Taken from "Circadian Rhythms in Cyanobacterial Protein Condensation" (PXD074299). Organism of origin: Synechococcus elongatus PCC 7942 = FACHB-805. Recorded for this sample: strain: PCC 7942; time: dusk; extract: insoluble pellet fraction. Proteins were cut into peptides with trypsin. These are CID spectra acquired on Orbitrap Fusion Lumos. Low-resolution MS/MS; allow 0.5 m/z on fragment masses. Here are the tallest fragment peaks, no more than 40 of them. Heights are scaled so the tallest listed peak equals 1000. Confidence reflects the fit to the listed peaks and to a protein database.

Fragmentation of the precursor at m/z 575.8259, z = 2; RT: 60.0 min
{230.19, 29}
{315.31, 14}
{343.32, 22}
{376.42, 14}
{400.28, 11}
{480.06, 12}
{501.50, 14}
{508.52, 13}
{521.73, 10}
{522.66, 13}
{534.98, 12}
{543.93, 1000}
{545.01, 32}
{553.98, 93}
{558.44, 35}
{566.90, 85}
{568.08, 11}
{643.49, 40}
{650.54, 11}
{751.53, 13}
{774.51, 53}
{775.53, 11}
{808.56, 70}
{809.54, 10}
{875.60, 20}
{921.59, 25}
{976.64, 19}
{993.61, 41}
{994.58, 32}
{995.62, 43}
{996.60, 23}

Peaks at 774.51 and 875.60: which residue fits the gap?
The interval measures 101.09 and matches threonine (T), residue mass 101.05.

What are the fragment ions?
808.56 -> y8, 343.32 -> b1, 643.49 -> b5, 774.51 -> b6, 875.60 -> b7, 976.64 -> b8, 566.90 -> precursor-H2O^2+, 775.53 -> b6 13C, 809.54 -> y8 13C

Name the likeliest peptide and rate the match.
[TMT6plex]-LGTAAMTTR, 0.99

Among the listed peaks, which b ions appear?
b1, b5, b6, b7 and b8.